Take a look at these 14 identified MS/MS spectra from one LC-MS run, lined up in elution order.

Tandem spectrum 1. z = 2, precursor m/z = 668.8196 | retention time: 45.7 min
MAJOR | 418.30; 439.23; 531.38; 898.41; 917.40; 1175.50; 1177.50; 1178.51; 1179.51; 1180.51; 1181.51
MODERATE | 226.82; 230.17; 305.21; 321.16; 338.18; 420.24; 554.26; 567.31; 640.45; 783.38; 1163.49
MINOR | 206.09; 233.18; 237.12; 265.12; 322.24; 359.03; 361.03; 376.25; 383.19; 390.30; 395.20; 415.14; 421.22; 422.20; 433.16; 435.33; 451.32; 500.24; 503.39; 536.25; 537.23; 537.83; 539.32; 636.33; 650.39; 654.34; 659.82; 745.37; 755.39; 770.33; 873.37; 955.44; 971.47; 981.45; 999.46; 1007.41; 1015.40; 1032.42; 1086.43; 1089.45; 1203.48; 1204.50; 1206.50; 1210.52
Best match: (+304.21)-DFSEDTYR
Probability correct: 99%
Lower-ranked matches: none found
Bonds covered: 6 of 7 | Source protein: Peptide chain release factor 3 (prfC, Q6ML87) | Protein's organism: Bdellovibrio bacteriovorus | Measured neutral mass: 1335.625 Da | Residues whose order the peaks leave open: Y7-R8
Peak identities: intact tag (305.21) | y(2)-17 (321.16) | y(2) (338.18) | b(1) (420.24) | y(3)-18 (421.22) | y(3)-17 (422.20) | y(3) (439.23) | y(4)-18 (536.25) | y(4)-17 (537.23) | a(2) (539.32) | y(4) (554.26) | b(2) (567.31) | b(3)-18 (636.33) | b(3) (654.34) | prec-18^2+ (659.82) | y(6) (770.33) | b(4) (783.38) | b(5) (898.41) | y(7) (917.40) | b(6)-18 (981.45) | b(6) (999.46)

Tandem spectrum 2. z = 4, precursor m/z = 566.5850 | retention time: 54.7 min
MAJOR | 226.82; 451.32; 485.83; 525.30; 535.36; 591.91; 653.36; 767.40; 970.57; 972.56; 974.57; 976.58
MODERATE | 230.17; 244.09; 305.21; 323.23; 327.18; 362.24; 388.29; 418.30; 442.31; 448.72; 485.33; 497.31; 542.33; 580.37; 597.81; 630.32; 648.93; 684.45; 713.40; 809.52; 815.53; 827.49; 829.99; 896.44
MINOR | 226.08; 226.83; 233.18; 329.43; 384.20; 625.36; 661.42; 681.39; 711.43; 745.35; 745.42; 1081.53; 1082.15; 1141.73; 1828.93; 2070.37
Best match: (+304.21)-GYQNEANLVSK(+304.21)K(+304.21)
Probability correct: 99%
Lower-ranked matches: none found
Bonds covered: 11 of 11 | Source protein: Uncharacterized protein (Bd0401, Q6MQQ9) | Protein's organism: Bdellovibrio bacteriovorus | Measured neutral mass: 2262.311 Da | Residues whose order the peaks leave open: none
Peak identities: intact tag (305.21) | b(1) (362.24) | y(2)^2+ (442.31) | y(1) (451.32) | y(3)^2+ (485.83) | a(2) (497.31) | b(2) (525.30) | y(4)^2+ (535.36) | y(5)^2+ (591.91) | a(3) (625.36) | y(6)^2+ (648.93) | b(3) (653.36) | y(7)^2+ (684.45) | b(4) (767.40) | b(5) (896.44) | b(7) (1081.53)

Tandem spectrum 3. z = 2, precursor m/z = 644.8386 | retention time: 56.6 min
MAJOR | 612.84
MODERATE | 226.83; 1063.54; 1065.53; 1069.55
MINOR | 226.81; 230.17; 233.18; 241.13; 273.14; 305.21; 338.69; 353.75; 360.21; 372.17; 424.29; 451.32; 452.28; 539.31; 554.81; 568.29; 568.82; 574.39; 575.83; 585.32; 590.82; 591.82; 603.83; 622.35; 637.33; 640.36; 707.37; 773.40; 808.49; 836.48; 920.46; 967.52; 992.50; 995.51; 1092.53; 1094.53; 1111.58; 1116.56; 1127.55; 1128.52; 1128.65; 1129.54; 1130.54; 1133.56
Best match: (+304.21)-FSTPVMM(+15.99)R
Probability correct: 85%
Lower-ranked matches: (+304.21)-FSTPVM(+15.99)MR (5%)
The doubt is over which residue is modified.
Bonds covered: 5 of 7 | Source protein: enoyl-CoA hydratase (Bd1836, Q6MM12) | Protein's organism: Bdellovibrio bacteriovorus | Measured neutral mass: 1287.663 Da | Residues whose order the peaks leave open: P4-V5, M7-R8
Peak identities (best match): intact tag (305.21) | a(1) (424.29) | b(1) (452.28) | b(2) (539.31) | y(5)-64 (585.32) | prec-64^2+ (612.84) | b(3)-18 (622.35) | b(3) (640.36) | y(7)-64 (773.40) | a(5) (808.49) | b(5) (836.48) | b(6) (967.52)

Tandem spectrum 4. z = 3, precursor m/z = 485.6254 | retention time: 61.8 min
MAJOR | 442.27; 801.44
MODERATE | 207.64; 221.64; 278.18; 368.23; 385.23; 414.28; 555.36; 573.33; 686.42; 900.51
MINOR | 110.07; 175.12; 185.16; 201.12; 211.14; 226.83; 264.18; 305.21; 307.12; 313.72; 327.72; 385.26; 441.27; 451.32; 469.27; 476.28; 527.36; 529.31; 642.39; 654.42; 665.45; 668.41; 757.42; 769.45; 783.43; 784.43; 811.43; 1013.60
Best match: (+304.21)-HLVDLSTPLR
Probability correct: 99%
Lower-ranked matches: none found
Bonds covered: 7 of 9 | Source protein: Uncharacterized protein (Bd2386, Q6MKK2) | Protein's organism: Bdellovibrio bacteriovorus | Measured neutral mass: 1453.854 Da | Residues whose order the peaks leave open: S6-T7, P8-L9
Peak identities: imm(H) (110.07) | y(1) (175.12) | internal LS (201.12) | internal PL (211.14) | b(1)^2+ (221.64) | b(2)^2+ (278.18) | intact tag (305.21) | b(3)^2+ (327.72) | y(3)-17 (368.23) | b(4)^2+ (385.23) | y(3) (385.26) | a(1) (414.28) | internal LVDL (441.27) | b(1) (442.27) | y(4)-17 (469.27) | b(6)-18^2+ (476.28) | a(2) (527.36) | b(2) (555.36) | y(5) (573.33) | b(3) (654.42) | y(6)-18 (668.41) | y(6) (686.42) | b(4) (769.45) | y(7)-18 (783.43) | y(7)-17 (784.43) | y(7) (801.44) | y(8) (900.51) | y(9) (1013.60)

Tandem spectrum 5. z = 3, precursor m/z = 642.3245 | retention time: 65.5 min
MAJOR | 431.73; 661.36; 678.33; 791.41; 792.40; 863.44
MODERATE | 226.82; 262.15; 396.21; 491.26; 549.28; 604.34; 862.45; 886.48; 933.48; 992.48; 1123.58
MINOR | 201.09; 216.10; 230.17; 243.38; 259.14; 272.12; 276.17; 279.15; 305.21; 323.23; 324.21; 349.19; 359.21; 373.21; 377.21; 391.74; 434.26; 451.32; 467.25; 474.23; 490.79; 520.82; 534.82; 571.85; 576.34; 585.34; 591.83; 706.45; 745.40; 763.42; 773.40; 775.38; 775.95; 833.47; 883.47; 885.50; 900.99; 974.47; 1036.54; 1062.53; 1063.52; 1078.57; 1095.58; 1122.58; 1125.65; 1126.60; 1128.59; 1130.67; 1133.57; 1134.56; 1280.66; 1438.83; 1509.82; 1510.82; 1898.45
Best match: (+304.21)-EDEIAAEAMGINTTR
Probability correct: 99%
Lower-ranked matches: none found
Bonds covered: 13 of 14 | Source protein: Branched-chain amino acid ABC transporter, permease protein (Bd3387, Q6MHZ7) | Protein's organism: Bdellovibrio bacteriovorus | Measured neutral mass: 1923.952 Da | Residues whose order the peaks leave open: T14-R15
Peak identities: internal AE (201.09) | internal NT (216.10) | y(2)-17 (259.14) | internal AAE (272.12) | y(2) (276.17) | intact tag (305.21) | y(3)-18 (359.21) | y(3) (377.21) | b(1) (434.26) | y(4)-17 (474.23) | y(4) (491.26) | b(2) (549.28) | y(5) (604.34) | y(6) (661.36) | b(3) (678.33) | a(4) (763.42) | b(4)-18 (773.40) | y(7)-17 (775.38) | b(4) (791.41) | y(7) (792.40) | b(5) (862.45) | y(8) (863.44) | b(6) (933.48) | y(9)-18 (974.47) | y(9) (992.48) | b(7) (1062.53) | y(10) (1063.52) | b(8) (1133.57) | y(11) (1134.56)

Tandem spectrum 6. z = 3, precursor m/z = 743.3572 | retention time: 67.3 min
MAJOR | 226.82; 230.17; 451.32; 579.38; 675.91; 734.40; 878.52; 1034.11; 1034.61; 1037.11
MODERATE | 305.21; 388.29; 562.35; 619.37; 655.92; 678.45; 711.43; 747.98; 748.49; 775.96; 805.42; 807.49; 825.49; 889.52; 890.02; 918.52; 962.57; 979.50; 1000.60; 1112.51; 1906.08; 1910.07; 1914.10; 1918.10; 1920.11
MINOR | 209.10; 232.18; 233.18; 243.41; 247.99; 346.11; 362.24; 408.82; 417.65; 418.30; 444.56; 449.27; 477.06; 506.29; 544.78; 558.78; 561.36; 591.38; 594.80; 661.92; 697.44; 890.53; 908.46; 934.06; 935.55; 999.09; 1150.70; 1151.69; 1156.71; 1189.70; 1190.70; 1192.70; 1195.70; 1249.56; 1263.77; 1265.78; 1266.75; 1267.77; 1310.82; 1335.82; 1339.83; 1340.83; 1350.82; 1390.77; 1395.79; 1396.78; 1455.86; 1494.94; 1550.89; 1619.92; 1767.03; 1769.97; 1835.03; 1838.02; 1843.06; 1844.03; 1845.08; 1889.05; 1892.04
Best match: (+304.21)-ISGWC(+57.02)AHAFEQYANNR
Probability correct: 90%
Lower-ranked matches: none found
Bonds covered: 5 of 15 | Source protein: Citrate synthase (citZ, Q6MQB4) | Protein's organism: Bdellovibrio bacteriovorus | Measured neutral mass: 2227.050 Da | Residues whose order the peaks leave open: S2-G3, W4-C5, A8-R16
Peak identities: intact tag (305.21) | b(1) (418.30) | b(7)^2+ (558.78) | b(3) (562.35) | b(5) (908.46) | b(6) (979.50) | y(9) (1112.51) | y(10) (1249.56)
Likely also present: (+304.21)-GSGIDALK(+304.21)AEVQK(+304.21), charge 3, m/z 743.45; its peaks: b(2) (449.27) | y(1) (451.32) | b(3) (506.29) | y(2) (579.38) | b(4) (619.37) | y(3) (678.45) | b(5) (734.40) | y(4) (807.49) | y(5) (878.52) | b(7) (918.52) | y(6) (1310.82) | b(8) (1350.82) | y(8) (1494.94) | b(10) (1550.89)

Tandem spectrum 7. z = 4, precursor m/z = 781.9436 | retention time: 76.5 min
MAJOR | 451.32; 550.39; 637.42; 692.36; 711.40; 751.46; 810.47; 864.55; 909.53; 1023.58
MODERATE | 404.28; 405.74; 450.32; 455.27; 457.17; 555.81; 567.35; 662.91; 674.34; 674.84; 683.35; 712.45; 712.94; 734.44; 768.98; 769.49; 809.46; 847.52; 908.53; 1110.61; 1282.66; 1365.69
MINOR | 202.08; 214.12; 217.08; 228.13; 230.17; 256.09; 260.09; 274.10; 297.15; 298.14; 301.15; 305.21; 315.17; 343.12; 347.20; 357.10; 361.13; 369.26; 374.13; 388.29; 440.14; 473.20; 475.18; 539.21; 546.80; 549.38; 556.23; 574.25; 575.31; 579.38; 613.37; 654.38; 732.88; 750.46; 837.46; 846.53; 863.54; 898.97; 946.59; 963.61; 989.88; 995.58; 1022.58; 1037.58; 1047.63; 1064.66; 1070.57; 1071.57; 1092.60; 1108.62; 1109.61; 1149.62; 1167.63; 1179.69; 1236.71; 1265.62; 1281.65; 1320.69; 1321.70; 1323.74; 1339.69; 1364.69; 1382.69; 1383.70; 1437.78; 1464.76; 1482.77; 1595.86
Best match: (+304.21)-K(+304.21)PYEVVVLMHPDASLEEQK(+304.21)
Probability correct: 90%
Lower-ranked matches: none found
Bonds covered: 11 of 18 | Source protein: Small ribosomal subunit protein bS6 (rpsF, Q6MRP3) | Protein's organism: Bdellovibrio bacteriovorus | Measured neutral mass: 3123.745 Da | Residues whose order the peaks leave open: P2-V5, M9-H10, P11-D12, S14-L15
Peak identities: intact tag (305.21) | b(1)^2+ (369.26) | y(1) (451.32) | y(2) (579.38) | b(5)^2+ (613.37) | b(6)^2+ (662.91) | b(7)^2+ (712.45) | b(7)^2+ 13C (712.94) | b(8)^2+ (768.98) | b(8)^2+ 13C (769.49) | y(4) (837.46) | y(6) (1037.58) | y(7) (1108.62) | y(9) (1320.69) | y(9) 13C (1321.70)
Likely also present: (+304.21)-VYSGVVNSGDTVLNSVK(+304.21), charge 3, m/z 782.77; its peaks: y(2) (550.39) | b(2) (567.35) | y(3) (637.42) | b(3) (654.38) | b(4) (711.40) | y(4) (751.46) | b(5) (810.47) | y(5) (864.55) | b(6) (909.53) | y(6) (963.61) | b(7) (1023.58) | y(7) (1064.66) | b(8) (1110.61) | b(9) (1167.63) | y(8) (1179.69) | y(9) (1236.71) | b(10) (1282.66) | y(10) (1323.74) | b(11) (1383.70) | y(11) (1437.78) | b(12) (1482.77) | b(13) (1595.86)

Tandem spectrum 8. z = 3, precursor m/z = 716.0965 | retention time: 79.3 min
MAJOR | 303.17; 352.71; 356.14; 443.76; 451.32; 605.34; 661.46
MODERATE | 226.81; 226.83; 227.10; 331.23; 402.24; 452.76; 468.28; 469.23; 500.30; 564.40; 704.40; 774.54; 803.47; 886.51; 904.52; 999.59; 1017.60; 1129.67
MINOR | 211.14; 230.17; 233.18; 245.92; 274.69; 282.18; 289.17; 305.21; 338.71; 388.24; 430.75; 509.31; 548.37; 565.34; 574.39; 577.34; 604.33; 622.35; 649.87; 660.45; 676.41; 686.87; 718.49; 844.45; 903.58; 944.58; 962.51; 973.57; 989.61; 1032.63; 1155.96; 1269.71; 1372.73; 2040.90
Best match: (+304.21)-YHVVTLPEELPLK(+304.21)
Probability correct: 99%
Lower-ranked matches: none found
Bonds covered: 12 of 12 | Source protein: arsenite-transporting ATPase (Bd3763, Q6MH02) | Protein's organism: Bdellovibrio bacteriovorus | Measured neutral mass: 2145.268 Da | Residues whose order the peaks leave open: none
Peak identities: internal LP (211.14) | internal PE (227.10) | b(2)^2+ (303.17) | intact tag (305.21) | y(3)^2+ (331.23) | b(3)^2+ (352.71) | internal PEE (356.14) | b(4)^2+ (402.24) | b(5)-18^2+ (443.76) | y(1) (451.32) | b(5)^2+ (452.76) | b(1) (468.28) | internal LPEE (469.23) | b(6)-18^2+ (500.30) | b(6)^2+ (509.31) | y(2) (564.40) | y(7)^2+ (565.34) | a(2) (577.34) | b(2) (605.34) | b(8)^2+ (622.35) | y(3) (661.46) | a(3) (676.41) | b(9)^2+ (686.87) | b(3) (704.40) | y(4) (774.54) | b(4) (803.47) | b(5)-18 (886.51) | y(5) (903.58) | b(5) (904.52) | a(6) (989.61) | b(6)-18 (999.59) | b(6) (1017.60) | y(6) (1032.63) | y(7) (1129.67) | b(9) (1372.73)

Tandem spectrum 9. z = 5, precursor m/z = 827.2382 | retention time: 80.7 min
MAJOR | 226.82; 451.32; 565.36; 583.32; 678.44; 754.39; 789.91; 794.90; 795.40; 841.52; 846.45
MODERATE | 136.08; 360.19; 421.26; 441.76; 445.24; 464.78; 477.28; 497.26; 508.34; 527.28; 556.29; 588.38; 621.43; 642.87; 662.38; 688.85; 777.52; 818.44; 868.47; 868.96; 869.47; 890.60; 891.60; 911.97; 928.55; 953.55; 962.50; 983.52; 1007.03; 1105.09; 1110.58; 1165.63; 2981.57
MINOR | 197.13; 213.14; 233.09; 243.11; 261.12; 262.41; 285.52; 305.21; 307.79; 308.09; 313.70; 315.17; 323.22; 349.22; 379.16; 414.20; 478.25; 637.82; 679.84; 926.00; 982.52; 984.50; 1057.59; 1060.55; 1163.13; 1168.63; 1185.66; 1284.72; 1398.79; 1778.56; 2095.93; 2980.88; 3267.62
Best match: (+304.21)-AIHAGQAPDPSTGAIMTPVYLTSTYVQESPGVHK(+304.21)
Probability correct: 99%
Lower-ranked matches: none found
Bonds covered: 20 of 33 | Source protein: Cystathionine gamma-lyase (metB, Q6MGX4) | Protein's organism: Bdellovibrio bacteriovorus | Measured neutral mass: 4131.155 Da | Residues whose order the peaks leave open: A1-H3, G5-Q6, P8-D9, P10-G13, P18-V19, Y20-L21, S23-Y25, P30-V32
Peak identities: imm(Y) (136.08) | internal PV (197.13) | internal MT (233.09) | intact tag (305.21) | b(3)^2+ (313.70) | b(4)^2+ (349.22) | internal PVY (360.19) | internal PSTGA (414.20) | y(5)^2+ (421.26) | b(6)^2+ (441.76) | y(1) (451.32) | y(6)^2+ (464.78) | b(7)^2+ (477.28) | internal PSTGAI (527.28) | b(9)^2+ (583.32) | y(2) (588.38) | y(9)^2+ (642.87) | b(13)^2+ (754.39) | b(14)^2+ (789.91) | y(12)^2+ (818.44) | y(5) (841.52) | b(15)^2+ (846.45) | y(13)^2+ (868.96) | b(16)^2+ (911.97) | y(6) (928.55) | b(7) (953.55) | b(17)^2+ (962.50) | y(15)^2+ (1007.03) | y(7) (1057.59) | b(19)^2+ (1060.55) | y(17)^2+ (1105.09) | b(9) (1165.63) | y(8)-17 (1168.63) | y(8) (1185.66) | y(9) (1284.72)
Likely also present: (+304.21)-GETYLNQYTNVIVINK(+304.21), charge 3, m/z 826.46; its peaks: y(2) (565.36) | y(3) (678.44) | y(4) (777.52) | b(5) (868.47) | y(5) (890.60) | b(6) (982.52) | b(7) (1110.58)

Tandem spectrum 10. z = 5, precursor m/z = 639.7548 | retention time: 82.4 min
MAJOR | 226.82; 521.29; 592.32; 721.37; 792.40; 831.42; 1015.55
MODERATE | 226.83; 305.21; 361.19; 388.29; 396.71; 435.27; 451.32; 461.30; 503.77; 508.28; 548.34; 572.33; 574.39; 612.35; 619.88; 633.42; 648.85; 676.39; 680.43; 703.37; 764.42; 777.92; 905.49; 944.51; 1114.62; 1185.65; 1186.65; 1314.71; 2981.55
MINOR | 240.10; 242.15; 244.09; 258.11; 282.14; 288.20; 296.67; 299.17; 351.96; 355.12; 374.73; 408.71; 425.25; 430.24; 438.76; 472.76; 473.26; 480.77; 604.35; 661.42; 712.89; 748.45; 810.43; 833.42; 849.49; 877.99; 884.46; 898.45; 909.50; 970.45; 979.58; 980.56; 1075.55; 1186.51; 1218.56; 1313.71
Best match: (+304.21)-TDAEALTSLK(+304.21)DQQAVAIQMHFLR
Probability correct: 99%
Lower-ranked matches: none found
Bonds covered: 15 of 22 | Source protein: Chalcone isomerase domain-containing protein (Bd1761, Q6MM80) | Protein's organism: Bdellovibrio bacteriovorus | Measured neutral mass: 3193.738 Da | Residues whose order the peaks leave open: T1-D2, T7-Q12, L22-R23
Peak identities: internal IQ (242.15) | internal DQ (244.09) | y(2) (288.20) | internal QAV (299.17) | intact tag (305.21) | y(3) (435.27) | y(7)^2+ (472.76) | y(8)^2+ (508.28) | b(2) (521.29) | internal K(+304.21)D (548.34) | y(4) (572.33) | b(3) (592.32) | internal SLK(+304.21) (633.42) | internal LK(+304.21)D (661.42) | internal K(+304.21)DQ (676.39) | y(5) (703.37) | b(4) (721.37) | internal SLK(+304.21)D (748.45) | b(5) (792.40) | y(6) (831.42) | b(6) (905.49) | y(7) (944.51) | y(8) (1015.55) | b(8)-18 (1075.55) | y(9) (1114.62) | y(10) (1185.65) | y(10) 13C (1186.65) | y(11) (1313.71) | y(11) 13C (1314.71)

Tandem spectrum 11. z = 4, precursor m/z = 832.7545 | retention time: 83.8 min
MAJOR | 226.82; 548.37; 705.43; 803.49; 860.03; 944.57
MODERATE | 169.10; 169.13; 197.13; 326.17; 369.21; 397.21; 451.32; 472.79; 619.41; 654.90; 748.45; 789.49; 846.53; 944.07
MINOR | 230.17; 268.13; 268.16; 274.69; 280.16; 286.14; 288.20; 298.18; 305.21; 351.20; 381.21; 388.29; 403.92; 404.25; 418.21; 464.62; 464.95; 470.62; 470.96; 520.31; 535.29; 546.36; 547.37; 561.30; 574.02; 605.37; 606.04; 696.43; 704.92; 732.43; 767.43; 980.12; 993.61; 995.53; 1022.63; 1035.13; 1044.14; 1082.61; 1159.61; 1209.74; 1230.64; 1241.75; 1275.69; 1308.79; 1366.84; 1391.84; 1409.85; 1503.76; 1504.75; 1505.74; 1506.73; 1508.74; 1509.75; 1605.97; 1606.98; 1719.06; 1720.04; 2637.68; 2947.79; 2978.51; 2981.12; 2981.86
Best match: (+304.21)-TEEIK(+304.21)VTPVIPAVTPSIPVEAPK(+304.21)
Probability correct: 99%
Lower-ranked matches: none found
Bonds covered: 13 of 22 | Source protein: Hypothetical abductin-like protein (Bd0834, Q6MPL5) | Protein's organism: Bdellovibrio bacteriovorus | Measured neutral mass: 3326.989 Da | Residues whose order the peaks leave open: T1-K5, P8-V9, P11-A12, P15-I17, P18-V19
Peak identities: internal PA (169.10) | internal PV-28 (169.13) | internal PV (197.13) | internal TPS-18 (268.13) | internal PAV (268.16) | y(2)^2+ (274.69) | internal VTP-18 (280.16) | internal TPS (286.14) | internal VTP (298.18) | intact tag (305.21) | internal PVE (326.17) | internal PAVT (369.21) | internal PVEA (397.21) | y(1) (451.32) | y(6)^2+ (472.79) | y(2) (548.37) | b(5)^2+ (605.37) | y(3) (619.41) | b(6)^2+ (654.90) | b(7)-18^2+ (696.43) | b(7)^2+ (705.43) | y(4) (748.45) | b(9)^2+ (803.49) | b(10)^2+ (860.03) | b(12)^2+ (944.07) | y(6) (944.57) | b(13)^2+ (993.61) | b(14)-18^2+ (1035.13) | b(14)^2+ (1044.14) | b(5) (1209.74) | y(9) (1241.75) | b(6) (1308.79) | b(7)-18 (1391.84) | b(7) (1409.85) | b(9) (1605.97) | b(9) 13C (1606.98) | b(10) (1719.06)

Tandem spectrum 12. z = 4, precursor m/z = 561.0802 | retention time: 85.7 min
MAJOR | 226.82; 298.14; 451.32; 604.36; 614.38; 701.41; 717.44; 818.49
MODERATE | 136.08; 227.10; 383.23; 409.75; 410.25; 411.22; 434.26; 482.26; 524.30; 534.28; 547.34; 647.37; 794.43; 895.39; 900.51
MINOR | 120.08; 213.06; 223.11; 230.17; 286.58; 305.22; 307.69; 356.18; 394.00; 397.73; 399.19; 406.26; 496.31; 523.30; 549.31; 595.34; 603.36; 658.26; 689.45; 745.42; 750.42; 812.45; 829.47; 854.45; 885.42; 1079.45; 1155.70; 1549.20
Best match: (+304.21)-ELGITPEALIAQSYK(+304.21)
Probability correct: 99%
Lower-ranked matches: none found
Bonds covered: 10 of 14 | Source protein: Methionine--tRNA ligase (metG, Q6MMA3) | Protein's organism: Bdellovibrio bacteriovorus | Measured neutral mass: 2240.292 Da | Residues whose order the peaks leave open: P6-I10
Peak identities: imm(Y) (136.08) | internal PE (227.10) | internal PEA (298.14) | intact tag (305.22) | y(2)^2+ (307.69) | internal TPEA (399.19) | a(1) (406.26) | internal PEAL (411.22) | b(1) (434.26) | y(1) (451.32) | internal PEALI (524.30) | b(2) (547.34) | internal PEALIA (595.34) | b(3) (604.36) | y(2) (614.38) | a(4) (689.45) | y(3) (701.41) | b(4) (717.44) | y(4)-17 (812.45) | b(5) (818.49) | y(4) (829.47) | y(5) (900.51)

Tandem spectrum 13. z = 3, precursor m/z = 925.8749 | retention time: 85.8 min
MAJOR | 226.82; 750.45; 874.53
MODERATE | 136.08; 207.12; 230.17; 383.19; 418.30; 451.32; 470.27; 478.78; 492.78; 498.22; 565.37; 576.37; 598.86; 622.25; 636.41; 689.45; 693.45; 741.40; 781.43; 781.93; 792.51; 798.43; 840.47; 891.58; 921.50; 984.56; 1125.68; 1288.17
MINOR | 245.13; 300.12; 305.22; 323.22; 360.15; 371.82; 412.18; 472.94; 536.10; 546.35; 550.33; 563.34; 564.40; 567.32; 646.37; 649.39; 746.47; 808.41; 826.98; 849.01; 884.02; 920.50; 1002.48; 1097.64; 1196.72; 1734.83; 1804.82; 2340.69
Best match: (+304.21)-LSLQQPAGADLAQSSLVVELK(+304.21)
Probability correct: 90%
Lower-ranked matches: none found
Bonds covered: 9 of 20 | Source protein: Putative lipoprotein (Bd0296, Q6MR05) | Protein's organism: Bdellovibrio bacteriovorus | Measured neutral mass: 2774.603 Da | Residues whose order the peaks leave open: S2-Q4, P6-S14, S15-L16
Peak identities: intact tag (305.22) | b(1) (418.30) | y(1) (451.32) | y(7)^2+ (546.35) | y(2) (564.40) | y(3) (693.45) | b(4) (746.47) | y(4) (792.51) | b(5) (874.53) | y(5) (891.58)

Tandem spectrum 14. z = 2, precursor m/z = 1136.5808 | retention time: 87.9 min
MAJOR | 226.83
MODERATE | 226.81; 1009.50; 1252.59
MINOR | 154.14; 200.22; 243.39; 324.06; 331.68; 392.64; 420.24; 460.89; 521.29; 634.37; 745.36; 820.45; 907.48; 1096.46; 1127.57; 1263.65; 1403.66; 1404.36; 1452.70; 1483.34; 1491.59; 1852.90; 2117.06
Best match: (+304.21)-DTLWSLGADLYQSANTGR
Probability correct: 90%
Lower-ranked matches: none found
Bonds covered: 7 of 17 | Source protein: Outer membrane protein assembly factor BamA (Bd1493, Q6MMX9) | Protein's organism: Bdellovibrio bacteriovorus | Measured neutral mass: 2271.147 Da | Residues whose order the peaks leave open: G7-D9, L10-R18
Peak identities: b(1) (420.24) | b(2) (521.29) | b(3) (634.37) | b(4) (820.45) | b(5) (907.48) | y(9) (1009.50) | prec-18^2+ (1127.57) | y(12) (1252.59) | b(9) (1263.65) | y(14) (1452.70) | y(17) (1852.90)

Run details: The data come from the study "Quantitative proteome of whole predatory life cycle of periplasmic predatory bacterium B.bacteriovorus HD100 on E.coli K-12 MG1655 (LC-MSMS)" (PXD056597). The biological source of the sample is Bdellovibrio bacteriovorus HD100. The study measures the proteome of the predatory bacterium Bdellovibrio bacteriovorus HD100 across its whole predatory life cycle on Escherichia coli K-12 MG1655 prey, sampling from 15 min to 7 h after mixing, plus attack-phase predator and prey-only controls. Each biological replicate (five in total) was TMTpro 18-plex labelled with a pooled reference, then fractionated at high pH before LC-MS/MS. Recorded for this sample: strain: HD100 and K-12 MG1655; material: cell pellet; genotype: wild type; medium: Ca/HEPES buffer. The digesting enzyme was trypsin. MS/MS acquired on Orbitrap Fusion Lumos.